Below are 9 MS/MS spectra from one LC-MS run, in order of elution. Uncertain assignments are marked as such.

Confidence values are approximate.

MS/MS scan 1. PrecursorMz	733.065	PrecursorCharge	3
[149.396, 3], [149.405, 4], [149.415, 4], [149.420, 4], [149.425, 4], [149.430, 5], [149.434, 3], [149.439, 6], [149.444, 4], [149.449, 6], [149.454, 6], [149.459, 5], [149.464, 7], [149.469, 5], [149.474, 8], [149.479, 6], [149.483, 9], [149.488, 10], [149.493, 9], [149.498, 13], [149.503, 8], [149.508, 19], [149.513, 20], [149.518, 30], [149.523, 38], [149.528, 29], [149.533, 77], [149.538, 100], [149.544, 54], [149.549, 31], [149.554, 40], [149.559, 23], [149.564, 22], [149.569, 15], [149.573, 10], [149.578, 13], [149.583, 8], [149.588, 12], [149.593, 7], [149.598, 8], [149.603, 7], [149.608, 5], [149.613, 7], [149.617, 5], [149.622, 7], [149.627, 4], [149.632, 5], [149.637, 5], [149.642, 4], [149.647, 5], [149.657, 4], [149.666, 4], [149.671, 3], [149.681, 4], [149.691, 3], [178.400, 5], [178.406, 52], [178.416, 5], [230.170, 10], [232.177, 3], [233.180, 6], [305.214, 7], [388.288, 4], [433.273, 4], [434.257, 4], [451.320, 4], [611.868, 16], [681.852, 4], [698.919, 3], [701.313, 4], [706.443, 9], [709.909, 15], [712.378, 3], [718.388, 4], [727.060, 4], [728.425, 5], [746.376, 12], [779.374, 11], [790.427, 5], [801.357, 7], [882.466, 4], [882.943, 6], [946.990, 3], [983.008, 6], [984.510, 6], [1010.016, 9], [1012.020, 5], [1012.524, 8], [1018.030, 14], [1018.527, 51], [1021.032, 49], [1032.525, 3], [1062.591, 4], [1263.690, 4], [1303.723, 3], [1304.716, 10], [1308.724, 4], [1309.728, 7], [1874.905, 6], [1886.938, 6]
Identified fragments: nothing assigned
Proposed sequence: no reliable match

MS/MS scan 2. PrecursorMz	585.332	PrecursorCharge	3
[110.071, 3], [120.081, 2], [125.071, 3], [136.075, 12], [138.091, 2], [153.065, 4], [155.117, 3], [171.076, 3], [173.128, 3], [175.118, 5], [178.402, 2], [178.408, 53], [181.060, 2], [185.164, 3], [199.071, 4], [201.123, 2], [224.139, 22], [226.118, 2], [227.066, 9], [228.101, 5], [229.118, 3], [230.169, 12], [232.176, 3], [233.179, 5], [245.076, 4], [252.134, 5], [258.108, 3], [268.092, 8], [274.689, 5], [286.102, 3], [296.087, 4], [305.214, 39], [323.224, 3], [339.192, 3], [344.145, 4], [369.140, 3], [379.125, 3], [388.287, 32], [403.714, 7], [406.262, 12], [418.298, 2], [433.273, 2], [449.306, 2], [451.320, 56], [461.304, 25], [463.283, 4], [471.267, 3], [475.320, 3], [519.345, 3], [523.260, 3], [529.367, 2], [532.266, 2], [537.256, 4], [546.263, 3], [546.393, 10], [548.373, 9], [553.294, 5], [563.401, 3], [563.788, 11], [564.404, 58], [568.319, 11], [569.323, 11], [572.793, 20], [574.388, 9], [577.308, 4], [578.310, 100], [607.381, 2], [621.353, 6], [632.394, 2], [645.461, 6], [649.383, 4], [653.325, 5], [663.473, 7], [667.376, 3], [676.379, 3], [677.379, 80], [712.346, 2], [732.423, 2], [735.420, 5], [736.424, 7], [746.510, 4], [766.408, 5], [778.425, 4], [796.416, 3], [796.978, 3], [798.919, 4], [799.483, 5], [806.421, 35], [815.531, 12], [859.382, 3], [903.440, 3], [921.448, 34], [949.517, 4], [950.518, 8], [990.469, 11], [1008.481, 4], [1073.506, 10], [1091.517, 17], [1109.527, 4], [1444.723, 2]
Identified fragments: nothing assigned
Proposed sequence: no peptide assigned

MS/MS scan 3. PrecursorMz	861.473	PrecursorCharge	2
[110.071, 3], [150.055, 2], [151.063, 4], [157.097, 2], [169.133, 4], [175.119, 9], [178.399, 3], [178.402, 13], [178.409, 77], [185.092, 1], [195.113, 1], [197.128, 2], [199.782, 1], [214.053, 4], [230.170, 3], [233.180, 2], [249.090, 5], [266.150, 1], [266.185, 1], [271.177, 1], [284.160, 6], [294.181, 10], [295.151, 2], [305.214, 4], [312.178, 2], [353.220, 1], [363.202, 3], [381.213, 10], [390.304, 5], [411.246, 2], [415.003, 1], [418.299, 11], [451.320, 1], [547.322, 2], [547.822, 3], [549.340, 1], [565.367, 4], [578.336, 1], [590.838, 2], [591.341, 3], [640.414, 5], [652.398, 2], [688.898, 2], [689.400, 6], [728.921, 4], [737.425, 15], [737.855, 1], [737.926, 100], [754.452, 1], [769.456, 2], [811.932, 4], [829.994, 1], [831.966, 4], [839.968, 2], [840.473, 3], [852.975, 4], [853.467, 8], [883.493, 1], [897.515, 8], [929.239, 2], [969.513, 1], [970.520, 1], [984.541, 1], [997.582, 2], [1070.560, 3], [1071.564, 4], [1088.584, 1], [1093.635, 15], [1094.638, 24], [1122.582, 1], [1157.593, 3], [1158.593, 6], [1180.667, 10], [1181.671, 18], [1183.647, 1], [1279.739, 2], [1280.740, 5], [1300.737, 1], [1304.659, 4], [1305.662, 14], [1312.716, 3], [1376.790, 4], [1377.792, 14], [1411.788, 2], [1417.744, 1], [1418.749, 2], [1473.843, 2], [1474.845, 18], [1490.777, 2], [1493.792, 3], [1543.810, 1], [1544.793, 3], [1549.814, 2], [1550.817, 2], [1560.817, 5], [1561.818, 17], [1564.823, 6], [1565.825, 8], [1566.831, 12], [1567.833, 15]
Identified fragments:
175.119,y1 +R
312.178,y2 +H
411.246,y3 +V
840.473,y7
969.513,y8 +E
1157.593,y10 +ST
1304.659,y11 +F
418.299,b1 +[+304.2071]-L
565.367,b2 +F
652.398,b3 +S
1070.560,b7
1183.647,b8 +L
295.151,y2-NH3
390.304,a1
110.071,imm(H)
305.214,tag ion
970.520,y8 isotope
Proposed sequence: [+304.2071]-LFSTETSLQVHR (fairly high)

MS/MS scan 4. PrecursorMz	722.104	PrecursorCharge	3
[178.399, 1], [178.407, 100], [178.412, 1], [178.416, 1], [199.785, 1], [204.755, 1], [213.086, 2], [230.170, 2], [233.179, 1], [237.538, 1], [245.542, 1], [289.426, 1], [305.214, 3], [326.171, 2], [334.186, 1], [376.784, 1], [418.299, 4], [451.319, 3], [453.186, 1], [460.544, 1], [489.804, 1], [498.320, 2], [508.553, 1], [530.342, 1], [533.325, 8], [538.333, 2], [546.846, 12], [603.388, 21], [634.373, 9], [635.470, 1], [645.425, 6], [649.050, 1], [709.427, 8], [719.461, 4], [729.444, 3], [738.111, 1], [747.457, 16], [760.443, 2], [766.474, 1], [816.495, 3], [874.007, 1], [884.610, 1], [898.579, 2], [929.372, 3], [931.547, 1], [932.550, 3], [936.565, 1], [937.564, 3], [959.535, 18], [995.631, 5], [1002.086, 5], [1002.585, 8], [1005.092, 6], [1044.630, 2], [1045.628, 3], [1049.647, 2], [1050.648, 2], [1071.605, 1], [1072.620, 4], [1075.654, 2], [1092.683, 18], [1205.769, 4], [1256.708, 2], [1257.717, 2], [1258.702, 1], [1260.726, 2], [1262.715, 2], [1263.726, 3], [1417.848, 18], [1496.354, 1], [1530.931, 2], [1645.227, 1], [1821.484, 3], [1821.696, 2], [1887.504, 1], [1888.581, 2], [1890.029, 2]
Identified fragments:
451.319,y1 +K[+304.2071]
645.425,y3 +PP
898.579,y5 +PR
995.631,y6 +P
498.320,y6++
1092.683,y7 +P
546.846,y7++
1205.769,y8 +I
603.388,y8++
1417.848,y10 +PD
709.427,y10++
1530.931,y11 +I
816.495,y12++ +T
874.007,y13++ +D
418.299,b1 +[+304.2071]-L
533.325,b2 +D
634.373,b3 +T
747.457,b4 +I
959.535,b6 +PD
1072.620,b7 +I
760.443,b11++
489.804,y6-NH3++
1075.654,y7-NH3
538.333,y7-NH3++
729.444,b4-H2O
719.461,a4
931.547,a6
1044.630,a7
213.086,internal PD
326.171,internal IPD
305.214,tag ion
Proposed sequence: [+304.2071]-LDTIPDIPPPRPPK[+304.2071] (high)

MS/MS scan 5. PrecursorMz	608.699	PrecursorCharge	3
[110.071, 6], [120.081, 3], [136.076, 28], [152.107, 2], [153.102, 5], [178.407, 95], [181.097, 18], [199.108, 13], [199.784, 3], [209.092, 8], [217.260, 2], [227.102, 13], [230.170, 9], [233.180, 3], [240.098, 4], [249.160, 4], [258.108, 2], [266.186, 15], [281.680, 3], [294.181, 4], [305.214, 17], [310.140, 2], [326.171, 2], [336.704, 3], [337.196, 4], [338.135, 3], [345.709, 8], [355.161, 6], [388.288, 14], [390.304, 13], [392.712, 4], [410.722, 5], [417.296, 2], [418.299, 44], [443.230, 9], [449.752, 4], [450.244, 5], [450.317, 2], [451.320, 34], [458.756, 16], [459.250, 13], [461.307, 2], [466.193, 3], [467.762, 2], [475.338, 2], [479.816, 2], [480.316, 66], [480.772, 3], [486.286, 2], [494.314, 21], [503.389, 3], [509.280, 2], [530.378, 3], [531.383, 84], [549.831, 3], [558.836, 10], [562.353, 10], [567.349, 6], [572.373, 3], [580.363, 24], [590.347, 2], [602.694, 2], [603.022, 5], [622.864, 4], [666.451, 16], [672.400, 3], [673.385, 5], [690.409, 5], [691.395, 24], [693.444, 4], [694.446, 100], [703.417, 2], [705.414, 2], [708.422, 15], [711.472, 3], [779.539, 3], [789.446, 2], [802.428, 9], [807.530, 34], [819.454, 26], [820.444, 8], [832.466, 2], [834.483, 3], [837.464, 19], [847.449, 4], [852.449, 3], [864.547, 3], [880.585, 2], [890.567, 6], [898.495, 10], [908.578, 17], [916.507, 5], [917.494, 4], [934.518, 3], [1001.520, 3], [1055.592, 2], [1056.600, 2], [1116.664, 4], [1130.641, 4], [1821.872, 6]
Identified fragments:
451.320,y1 +K[+304.2071]
580.363,y2 +E
708.422,y3 +Q
819.454,y4 +E[-18.0106]
916.507,y5 +P
458.756,y5++
509.280,y6++ +T
1130.641,y7 +L
418.299,b1 +[+304.2071]-I
531.383,b2 +L
694.446,b3 +Y
807.530,b4 +L
908.578,b5 +T
1116.664,b7 +PE[-18.0106]
562.353,y2-H2O
281.680,y2-H2O++
690.409,y3-H2O
691.395,y3-NH3
345.709,y3-H2O++
802.428,y4-NH3
898.495,y5-H2O
449.752,y5-H2O++
450.244,y5-NH3++
890.567,b5-H2O
390.304,a1
503.389,a2
666.451,a3
779.539,a4
880.585,a5
602.694,precursor-H2O+++
603.022,precursor-NH3+++
181.097,internal PE[-18.0106]-CO
199.108,internal TP
209.092,internal PE[-18.0106]
240.098,internal E[-18.0106]Q
258.108,internal QE
310.140,internal TPE[-18.0106]
466.193,internal PE[-18.0106]QE
136.076,imm(Y)
305.214,tag ion
Proposed sequence: [+304.2071]-ILYLTPE[-18.0106]QEK[+304.2071] (very low); or [+304.2071]-ILYLT[-18.0106]PEQEK[+304.2071] (very low)

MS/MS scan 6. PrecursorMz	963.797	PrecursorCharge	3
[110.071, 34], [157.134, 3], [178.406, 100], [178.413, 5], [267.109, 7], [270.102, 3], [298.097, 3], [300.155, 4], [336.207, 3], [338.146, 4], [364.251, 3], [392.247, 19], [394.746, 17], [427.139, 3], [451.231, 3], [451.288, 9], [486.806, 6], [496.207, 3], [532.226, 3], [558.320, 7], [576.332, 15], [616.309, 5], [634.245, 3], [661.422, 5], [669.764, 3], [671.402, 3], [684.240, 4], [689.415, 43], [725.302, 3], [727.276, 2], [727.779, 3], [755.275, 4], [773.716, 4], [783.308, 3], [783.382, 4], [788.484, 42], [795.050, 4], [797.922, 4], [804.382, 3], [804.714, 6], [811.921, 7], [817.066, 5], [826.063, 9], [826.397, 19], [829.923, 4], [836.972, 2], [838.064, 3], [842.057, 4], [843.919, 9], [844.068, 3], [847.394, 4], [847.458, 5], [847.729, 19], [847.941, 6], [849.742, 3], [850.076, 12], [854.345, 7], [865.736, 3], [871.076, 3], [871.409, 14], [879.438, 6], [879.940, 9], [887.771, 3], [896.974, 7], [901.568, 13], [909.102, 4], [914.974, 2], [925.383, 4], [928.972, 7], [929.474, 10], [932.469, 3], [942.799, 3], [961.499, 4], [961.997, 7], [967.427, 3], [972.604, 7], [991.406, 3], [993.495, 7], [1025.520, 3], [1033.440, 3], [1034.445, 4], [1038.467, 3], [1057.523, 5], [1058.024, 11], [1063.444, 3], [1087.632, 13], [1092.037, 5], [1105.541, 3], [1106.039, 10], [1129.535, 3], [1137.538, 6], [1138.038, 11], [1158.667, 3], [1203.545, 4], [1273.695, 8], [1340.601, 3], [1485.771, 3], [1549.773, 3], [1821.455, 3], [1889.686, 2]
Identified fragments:
616.309,y5
1033.440,y8 +EQC[+57.0215]
1203.545,y10 +AV
1340.601,y11 +H
392.247,b1 +[+304.2071]-S
576.332,b3 +PS
689.415,b4 +I
788.484,b5 +V
901.568,b6 +L
972.604,b7 +A
1087.632,b8 +D
1158.667,b9 +A
1273.695,b10 +D
1549.773,b12 +M[+15.9949]E
843.919,b13++ +H
879.438,b14++ +A
928.972,b15++ +V
993.495,b16++ +E
1057.523,b17++ +Q
1137.538,b18++ +C[+57.0215]
558.320,b3-H2O
671.402,b4-H2O
1485.771,b12-CH4SO
364.251,a1
661.422,a4
300.155,internal LAD
338.146,internal EHA
427.139,internal C[+57.0215]HE
451.231,internal HEAL
110.071,imm(H)
879.940,b14++ isotope
929.474,b15++ isotope
1138.038,b18++ isotope
Proposed sequence: [+304.2071]-SPSIVLADADM[+15.9949]EHAVEQC[+57.0215]HEALF (high)

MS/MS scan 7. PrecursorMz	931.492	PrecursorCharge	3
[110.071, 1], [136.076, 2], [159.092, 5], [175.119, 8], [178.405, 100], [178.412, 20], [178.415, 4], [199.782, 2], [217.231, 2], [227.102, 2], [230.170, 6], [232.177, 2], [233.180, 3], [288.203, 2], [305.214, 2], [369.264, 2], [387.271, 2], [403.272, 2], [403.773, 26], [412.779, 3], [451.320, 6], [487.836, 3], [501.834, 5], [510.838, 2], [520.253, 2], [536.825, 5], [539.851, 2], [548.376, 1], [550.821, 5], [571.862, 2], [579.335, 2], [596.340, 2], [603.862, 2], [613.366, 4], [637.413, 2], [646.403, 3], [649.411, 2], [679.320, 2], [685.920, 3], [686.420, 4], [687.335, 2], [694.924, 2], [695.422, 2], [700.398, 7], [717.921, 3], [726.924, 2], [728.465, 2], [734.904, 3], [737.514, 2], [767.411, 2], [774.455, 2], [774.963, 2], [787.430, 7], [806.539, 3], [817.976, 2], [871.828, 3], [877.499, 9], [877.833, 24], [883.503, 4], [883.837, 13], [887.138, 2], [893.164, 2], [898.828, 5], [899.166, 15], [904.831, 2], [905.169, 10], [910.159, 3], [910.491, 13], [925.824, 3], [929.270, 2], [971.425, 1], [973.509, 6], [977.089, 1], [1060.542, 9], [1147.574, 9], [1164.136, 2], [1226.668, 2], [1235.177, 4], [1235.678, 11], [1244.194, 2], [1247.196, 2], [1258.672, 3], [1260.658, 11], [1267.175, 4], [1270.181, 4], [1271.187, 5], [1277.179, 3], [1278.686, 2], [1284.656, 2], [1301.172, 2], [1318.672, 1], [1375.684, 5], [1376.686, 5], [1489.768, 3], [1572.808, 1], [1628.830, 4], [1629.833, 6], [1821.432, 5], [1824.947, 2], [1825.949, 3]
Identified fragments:
175.119,y1 +R
288.203,y2 +L
387.271,y3 +V
613.366,y5 +PE
700.398,y6 +S
787.430,y7 +S
973.509,y8 +W
1060.542,y9 +S
1147.574,y10 +S
1260.658,y11 +L
1375.684,y12 +D
737.514,b1 +[+304.2071]-K[+304.2071]
369.264,b1++
550.821,b4++ +S[+79.9663]PV
579.335,b5++ +G
596.340,y5-NH3
1628.830,y15-CH4SO
1824.947,y17-CH4SO
806.539,b2-H3PO4
403.773,b2-H3PO4++
501.834,b4-H3PO4++
603.862,b6-H3PO4++
717.921,b8-H3PO4++
774.455,b9-H3PO4++
817.976,b10-H3PO4++
1301.172,b18-NH3++
898.828,precursor-H3PO4+++
910.159,precursor-CH4SO+++
159.092,imm(W)
305.214,tag ion
774.963,b9-H3PO4++ isotope
899.166,precursor-H3PO4+++ isotope
1376.686,y12 isotope
1629.833,y15-CH4SO isotope
1825.949,y17-CH4SO isotope
Proposed sequence: [+304.2071]-K[+304.2071]S[+79.9663]PVGM[+15.9949]LDLSSWSSPEVLR (high)

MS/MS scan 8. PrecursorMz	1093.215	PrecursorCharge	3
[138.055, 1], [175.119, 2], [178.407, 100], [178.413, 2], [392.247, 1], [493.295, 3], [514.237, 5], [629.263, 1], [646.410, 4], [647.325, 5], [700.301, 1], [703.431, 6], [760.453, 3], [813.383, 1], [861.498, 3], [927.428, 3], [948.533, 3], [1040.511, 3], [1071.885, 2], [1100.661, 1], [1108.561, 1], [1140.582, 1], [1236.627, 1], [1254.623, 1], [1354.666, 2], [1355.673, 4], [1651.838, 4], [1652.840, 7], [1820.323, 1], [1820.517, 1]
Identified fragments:
175.119,y1 +R
514.237,y4 +SHD
629.263,y5 +D
700.301,y6 +A
813.383,y7 +L
927.428,y8 +N
1040.511,y9 +I
1354.666,y12 +TNV
1651.838,y15 +PSI
392.247,b1 +[+304.2071]-S
493.295,b2 +T
703.431,b4 +PI
760.453,b5 +G
861.498,b6 +T
948.533,b7 +S
1108.561,b8 +C[+57.0215]
1236.627,b9 +Q
1355.673,y12 isotope
1652.840,y15 isotope
Proposed sequence: [+304.2071]-STPIGTSC[+57.0215]QGAM[+15.9949]LPSITNVINLADSHDR via the M+2 peak (medium); or [+304.2071]-STPIGTSC[+57.0215]QGAM[+15.9949]LPSITN[+0.9840]VINLADSHDR via the M+1 peak (very low)

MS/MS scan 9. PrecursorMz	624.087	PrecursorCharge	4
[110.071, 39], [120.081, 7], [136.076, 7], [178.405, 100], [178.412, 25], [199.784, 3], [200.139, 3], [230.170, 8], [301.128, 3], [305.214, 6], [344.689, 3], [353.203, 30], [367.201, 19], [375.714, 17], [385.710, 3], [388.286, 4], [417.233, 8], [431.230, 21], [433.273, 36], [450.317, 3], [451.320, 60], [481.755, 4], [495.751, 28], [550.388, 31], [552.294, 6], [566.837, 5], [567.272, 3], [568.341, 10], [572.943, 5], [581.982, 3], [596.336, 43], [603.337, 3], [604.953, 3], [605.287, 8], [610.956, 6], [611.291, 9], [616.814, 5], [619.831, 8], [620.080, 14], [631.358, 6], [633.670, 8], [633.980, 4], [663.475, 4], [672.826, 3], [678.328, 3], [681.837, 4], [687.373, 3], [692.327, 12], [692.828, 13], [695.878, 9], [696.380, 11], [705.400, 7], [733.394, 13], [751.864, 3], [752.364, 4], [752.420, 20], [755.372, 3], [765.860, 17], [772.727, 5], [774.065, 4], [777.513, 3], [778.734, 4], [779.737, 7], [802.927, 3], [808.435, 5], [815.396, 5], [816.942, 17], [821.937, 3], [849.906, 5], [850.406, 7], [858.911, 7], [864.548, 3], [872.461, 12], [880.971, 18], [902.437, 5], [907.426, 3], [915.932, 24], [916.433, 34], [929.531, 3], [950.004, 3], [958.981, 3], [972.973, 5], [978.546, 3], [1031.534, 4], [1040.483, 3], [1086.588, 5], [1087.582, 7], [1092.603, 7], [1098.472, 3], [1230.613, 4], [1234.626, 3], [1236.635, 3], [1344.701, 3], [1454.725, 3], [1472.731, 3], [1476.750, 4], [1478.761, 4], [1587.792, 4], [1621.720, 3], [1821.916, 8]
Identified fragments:
451.320,y1 +K[+304.2071]
550.388,y2 +V
663.475,y3 +L
777.513,y4 +N
864.548,y5 +S
631.358,y8++ +E[+21.9819]FV
695.878,y9++ +E
752.420,y10++ +I
816.942,y11++ +E
880.971,y12++ +Q
433.273,b1 +[+304.2071]-Q
596.336,b2 +Y
733.394,b3 +H
367.201,b3++
431.230,b4++ +Q
495.751,b5++ +E
552.294,b6++ +I
616.814,b7++ +E
692.327,b8++ +E[+21.9819]
765.860,b9++ +F
815.396,b10++ +V
858.911,b11++ +S
915.932,b12++ +N
808.435,y11-NH3++
872.461,y12-NH3++
849.906,b11-H2O++
850.406,b11-NH3++
907.426,b12-NH3++
568.341,a2
705.400,a3
619.831,precursor-NH3++++
301.128,internal YH
110.071,imm(H)
120.081,imm(F)
136.076,imm(Y)
305.214,tag ion
620.080,precursor-NH3++++ isotope
692.828,b8++ isotope
696.380,y9++ isotope
916.433,b12++ isotope
Proposed sequence: [+304.2071]-QYHQEIEEFVSNLVK[+304.2071], carrying a sodium ion in place of a proton (+21.982 Da) at an undetermined site (fairly high)

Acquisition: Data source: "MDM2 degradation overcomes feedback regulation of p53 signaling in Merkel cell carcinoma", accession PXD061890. The sample under study is from Homo sapiens. The protease here was trypsin. Spectra were recorded on Orbitrap Fusion Lumos using HCD fragmentation.